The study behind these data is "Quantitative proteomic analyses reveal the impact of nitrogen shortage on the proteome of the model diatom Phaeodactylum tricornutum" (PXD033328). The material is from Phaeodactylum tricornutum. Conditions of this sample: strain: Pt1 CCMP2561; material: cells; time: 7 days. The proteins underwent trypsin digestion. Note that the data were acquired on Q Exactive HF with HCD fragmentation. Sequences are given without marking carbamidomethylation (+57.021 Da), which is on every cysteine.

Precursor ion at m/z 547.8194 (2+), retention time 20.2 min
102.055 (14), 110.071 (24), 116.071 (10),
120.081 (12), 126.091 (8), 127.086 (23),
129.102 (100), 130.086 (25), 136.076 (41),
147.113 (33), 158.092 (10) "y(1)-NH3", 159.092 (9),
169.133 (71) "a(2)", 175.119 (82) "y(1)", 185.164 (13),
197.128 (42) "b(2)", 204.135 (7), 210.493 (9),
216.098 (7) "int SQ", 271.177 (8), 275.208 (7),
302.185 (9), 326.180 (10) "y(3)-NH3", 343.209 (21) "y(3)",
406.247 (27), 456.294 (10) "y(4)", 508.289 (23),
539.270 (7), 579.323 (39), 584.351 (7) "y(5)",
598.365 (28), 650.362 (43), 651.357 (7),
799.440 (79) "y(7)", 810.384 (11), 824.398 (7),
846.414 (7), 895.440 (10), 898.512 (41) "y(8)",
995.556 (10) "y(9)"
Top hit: VPVSQQLPAR
Confidence: 99%
Chemical formula: C48H83N15O14 | Intensity explained: 41% | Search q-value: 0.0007 | Protein: Vps72/YL1 C-terminal domain-containing protein (PTTT1_LOCUS28952, A0A8J9TPM4) | Residues: 145-154 | Species: Phaeodactylum tricornutum | Measured neutral mass: 1093.624 Da | Order taken from the database: S4-Q5, P8-A9